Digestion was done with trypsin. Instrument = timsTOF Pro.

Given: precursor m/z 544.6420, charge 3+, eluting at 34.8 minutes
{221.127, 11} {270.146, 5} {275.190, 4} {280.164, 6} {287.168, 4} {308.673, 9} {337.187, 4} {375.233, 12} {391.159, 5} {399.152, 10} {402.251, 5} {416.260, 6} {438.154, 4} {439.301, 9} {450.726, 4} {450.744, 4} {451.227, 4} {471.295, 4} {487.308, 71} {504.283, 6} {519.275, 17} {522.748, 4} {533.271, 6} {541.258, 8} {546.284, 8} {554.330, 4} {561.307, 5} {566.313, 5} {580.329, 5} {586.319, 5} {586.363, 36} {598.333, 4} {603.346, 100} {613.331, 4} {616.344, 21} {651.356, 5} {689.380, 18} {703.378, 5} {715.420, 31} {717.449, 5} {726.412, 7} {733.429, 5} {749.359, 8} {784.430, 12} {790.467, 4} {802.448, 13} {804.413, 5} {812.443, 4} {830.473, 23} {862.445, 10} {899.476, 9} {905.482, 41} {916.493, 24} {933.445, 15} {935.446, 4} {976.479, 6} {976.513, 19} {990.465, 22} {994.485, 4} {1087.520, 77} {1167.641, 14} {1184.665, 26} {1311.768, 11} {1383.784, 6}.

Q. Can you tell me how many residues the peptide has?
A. The peptide is 15 residues long.

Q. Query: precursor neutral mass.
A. By the relation M = (m/z − 1.00728) × 3, M is 1630.904 Da.

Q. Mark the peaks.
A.
- 221.127: a2
- 308.673: b6++
- 375.233: y3
- 450.744: y8-NH3++
- 471.295: y4-NH3
- 586.319: y5-NH3
- 598.333: b6-H2O
- 603.346: y5
- 616.344: b6
- 715.420: b7
- 784.430: b8-H2O
- 802.448: b8
- 830.473: y7
- 899.476: b9-NH3
- 916.493: b9
- 1167.641: y11-NH3
- 1184.665: y11
- 1383.784: y13

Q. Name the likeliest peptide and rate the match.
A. TFAKPAVSNLDLTVR
Conf.: 0.99

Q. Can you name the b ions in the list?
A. b6, b7, b8 and b9.

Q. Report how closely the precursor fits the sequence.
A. Calculated m/z 544.6420 implies an error of -0.1 ppm.

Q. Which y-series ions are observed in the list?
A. y3, y5, y7, y11 and y13.

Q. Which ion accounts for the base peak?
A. At m/z 603.346 the ion is y5, which denotes the last 5 residues (DLTVR), charge 1+.